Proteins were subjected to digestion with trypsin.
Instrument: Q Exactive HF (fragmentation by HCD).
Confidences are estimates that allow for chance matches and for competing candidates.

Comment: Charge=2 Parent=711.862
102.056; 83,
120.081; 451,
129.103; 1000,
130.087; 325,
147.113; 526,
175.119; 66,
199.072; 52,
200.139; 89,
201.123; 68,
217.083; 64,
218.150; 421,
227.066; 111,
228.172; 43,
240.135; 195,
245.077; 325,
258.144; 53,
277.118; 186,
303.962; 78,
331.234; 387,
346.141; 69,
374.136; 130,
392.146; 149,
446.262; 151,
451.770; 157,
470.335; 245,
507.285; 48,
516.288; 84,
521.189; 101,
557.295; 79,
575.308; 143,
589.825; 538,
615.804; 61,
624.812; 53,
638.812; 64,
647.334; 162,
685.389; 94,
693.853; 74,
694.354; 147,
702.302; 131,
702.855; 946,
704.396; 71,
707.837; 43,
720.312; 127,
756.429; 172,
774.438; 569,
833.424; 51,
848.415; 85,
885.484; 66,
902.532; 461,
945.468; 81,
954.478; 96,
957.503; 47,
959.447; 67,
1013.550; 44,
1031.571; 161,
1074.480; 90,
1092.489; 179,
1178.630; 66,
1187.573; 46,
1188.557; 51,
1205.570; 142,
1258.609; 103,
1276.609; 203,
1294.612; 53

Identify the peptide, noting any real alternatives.
EDFEKAKEDLAK
How sure: confident, 99%
Also possible: none in contention

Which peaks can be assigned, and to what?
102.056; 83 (a1),
120.081; 451 (F immonium),
129.103; 1000 (y1-H2O),
130.087; 325 (y1-NH3),
147.113; 526 (y1),
175.119; 66 (none),
199.072; 52 (none),
200.139; 89 (y2-H2O),
201.123; 68 (y2-NH3),
217.083; 64 (a2),
218.150; 421 (y2),
227.066; 111 (b2-H2O),
228.172; 43 (none),
240.135; 195 (int(EK-H2O)),
245.077; 325 (b2),
258.144; 53 (int(EK)),
277.118; 186 (int(FE)),
303.962; 78 (none),
331.234; 387 (y3),
346.141; 69 (none),
374.136; 130 (b3-H2O),
392.146; 149 (b3),
446.262; 151 (y4),
451.770; 157 (y8(2+)),
470.335; 245 (none),
507.285; 48 (y9-H2O(2+)),
516.288; 84 (y9(2+)),
521.189; 101 (b4),
557.295; 79 (y5-H2O),
575.308; 143 (y5),
589.825; 538 (y10(2+)),
615.804; 61 (none),
624.812; 53 (none),
638.812; 64 (b11(2+)),
647.334; 162 (y11(2+)),
685.389; 94 (y6-H2O),
693.853; 74 (none),
694.354; 147 (none),
702.302; 131 (none),
702.855; 946 (precursor-H2O(2+)),
704.396; 71 (none),
707.837; 43 (none),
720.312; 127 (none),
756.429; 172 (y7-H2O),
774.438; 569 (y7),
833.424; 51 (none),
848.415; 85 (b7),
885.484; 66 (none),
902.532; 461 (y8),
945.468; 81 (none),
954.478; 96 (none),
957.503; 47 (none),
959.447; 67 (b8-H2O),
1013.550; 44 (none),
1031.571; 161 (y9),
1074.480; 90 (b9-H2O),
1092.489; 179 (b9),
1178.630; 66 (none),
1187.573; 46 (none),
1188.557; 51 (none),
1205.570; 142 (b10),
1258.609; 103 (none),
1276.609; 203 (b11),
1294.612; 53 (none)

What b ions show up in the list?
b2, b3, b4, b7, b9, b10 and b11.

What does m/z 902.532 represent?
m/z 902.532 represents y8, namely the last 8 residues (KAKEDLAK), charge 1+.

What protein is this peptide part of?
Myosin-4 (Myh4, Q5SX39), residues 858 to 869.

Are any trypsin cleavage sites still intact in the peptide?
The number of missed sites is 2: after K5 and K7.